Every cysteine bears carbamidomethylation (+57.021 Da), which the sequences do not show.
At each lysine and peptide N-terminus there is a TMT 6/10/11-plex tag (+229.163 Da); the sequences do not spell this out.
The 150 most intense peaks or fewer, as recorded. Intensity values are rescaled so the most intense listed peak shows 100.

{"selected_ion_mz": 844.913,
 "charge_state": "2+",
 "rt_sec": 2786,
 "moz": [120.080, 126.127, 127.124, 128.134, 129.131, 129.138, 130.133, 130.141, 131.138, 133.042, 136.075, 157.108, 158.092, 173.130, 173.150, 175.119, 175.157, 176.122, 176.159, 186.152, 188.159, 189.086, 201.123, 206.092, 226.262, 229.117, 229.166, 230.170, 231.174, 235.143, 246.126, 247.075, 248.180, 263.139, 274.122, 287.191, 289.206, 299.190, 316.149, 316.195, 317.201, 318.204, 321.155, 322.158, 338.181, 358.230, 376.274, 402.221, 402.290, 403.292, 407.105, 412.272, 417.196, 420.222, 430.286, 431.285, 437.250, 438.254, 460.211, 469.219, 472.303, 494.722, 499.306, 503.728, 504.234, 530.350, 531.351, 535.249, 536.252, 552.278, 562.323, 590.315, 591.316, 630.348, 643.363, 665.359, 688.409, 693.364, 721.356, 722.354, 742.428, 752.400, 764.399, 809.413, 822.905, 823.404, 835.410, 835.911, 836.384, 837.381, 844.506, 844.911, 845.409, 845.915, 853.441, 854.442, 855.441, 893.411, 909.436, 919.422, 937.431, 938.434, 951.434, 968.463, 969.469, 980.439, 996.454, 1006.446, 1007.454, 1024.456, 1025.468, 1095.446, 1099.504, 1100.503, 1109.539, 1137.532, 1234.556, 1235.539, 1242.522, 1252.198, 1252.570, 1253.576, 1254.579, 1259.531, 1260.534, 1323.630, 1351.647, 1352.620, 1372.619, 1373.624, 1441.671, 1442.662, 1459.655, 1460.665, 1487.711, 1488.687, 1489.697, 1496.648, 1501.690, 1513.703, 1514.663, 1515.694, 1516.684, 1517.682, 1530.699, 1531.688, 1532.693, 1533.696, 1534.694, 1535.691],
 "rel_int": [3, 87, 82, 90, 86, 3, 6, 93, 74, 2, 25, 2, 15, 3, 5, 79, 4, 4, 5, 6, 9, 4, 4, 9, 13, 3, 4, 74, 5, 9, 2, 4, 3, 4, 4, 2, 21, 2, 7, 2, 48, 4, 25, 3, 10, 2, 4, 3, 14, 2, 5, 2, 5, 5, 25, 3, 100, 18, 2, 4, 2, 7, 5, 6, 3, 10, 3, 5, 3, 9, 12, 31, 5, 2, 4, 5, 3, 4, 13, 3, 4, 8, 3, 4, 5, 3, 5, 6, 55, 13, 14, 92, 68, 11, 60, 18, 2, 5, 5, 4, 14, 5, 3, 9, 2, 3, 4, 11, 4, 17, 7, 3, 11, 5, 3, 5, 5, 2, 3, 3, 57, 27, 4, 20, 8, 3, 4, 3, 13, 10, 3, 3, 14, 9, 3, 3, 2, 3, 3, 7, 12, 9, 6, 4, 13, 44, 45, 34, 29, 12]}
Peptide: SLCMDTSLDVYR [99%]
Calculated monoisotopic mass: 1687.8112 Da
Species: Homo sapiens
Residues the ladder does not order: none
Explained peaks: reporter at 126.13, reporter at 127.12, reporter at 128.13, reporter at 129.13, reporter at 129.14, reporter at 130.13, reporter at 130.14, reporter at 131.14, C(cam) immonium at 133.04, Y immonium at 136.08, y1-H2O at 157.11, y1-NH3 at 158.09, internal SL-CO at 173.13, y1 at 175.12, y1 M+1 at 176.12, internal TS at 189.09, internal SL at 201.12, internal LD at 229.12, intact tag at 230.17, intact tag M+1 at 231.17, internal VY-CO at 235.14, internal LC-CO at 246.13, internal MD at 247.08, internal VY at 263.14, internal LC at 274.12, a1 at 289.21, internal SLD at 316.15, b1 at 317.20, b1 M+1 at 318.20, y2-NH3 at 321.16, y2-NH3 M+1 at 322.16, y2 at 338.18, a2 at 402.29, a2 M+1 at 403.29, internal CMD at 407.11, b2-H2O at 412.27, internal DTSL at 417.20, y3-NH3 at 420.22, b2 at 430.29, b2 M+1 at 431.29, y3 at 437.25, y3 M+1 at 438.25, y4-NH3 at 535.25, y4-NH3 M+1 at 536.25, y4 at 552.28, a3 at 562.32, b3 at 590.32, b3 M+1 at 591.32, y5 at 665.36, a4 at 693.36, b4 at 721.36, b4 M+1 at 722.35, y6 at 752.40, parent-H2O++ at 835.91, b5 at 836.38, b5 M+1 at 837.38, parent++ at 844.91, parent++ M+1 at 845.41, parent++ M+2 at 845.92, y7 at 853.44, y7 M+1 at 854.44, y7 M+2 at 855.44, a6 at 909.44, b6-H2O at 919.42, b6 at 937.43, b6 M+1 at 938.43, y8-NH3 at 951.43, y8 at 968.46, y8 M+1 at 969.47, b7-H2O at 1006.45, b7-H2O M+1 at 1007.45, b7 at 1024.46, b7 M+1 at 1025.47, y9 at 1099.50, y9 M+1 at 1100.50, b9-H2O at 1234.56, y10-NH3 at 1242.52, b9 at 1252.57, b9 M+1 at 1253.58, b9 M+2 at 1254.58, y10 at 1259.53, y10 M+1 at 1260.53, b10 at 1351.65, y11 at 1372.62, y11 M+1 at 1373.62

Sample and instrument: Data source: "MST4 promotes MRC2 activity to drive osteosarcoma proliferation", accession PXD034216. Taxonomy: Homo sapiens. Experimental condition: strain: SaOS-2; material: osteosarcoma cells; tmt mix: MST4 overexpression and empty vector control, three replicates each. Enzyme used for proteolysis: trypsin. Instrument = Orbitrap Fusion; fragmentation = HCD.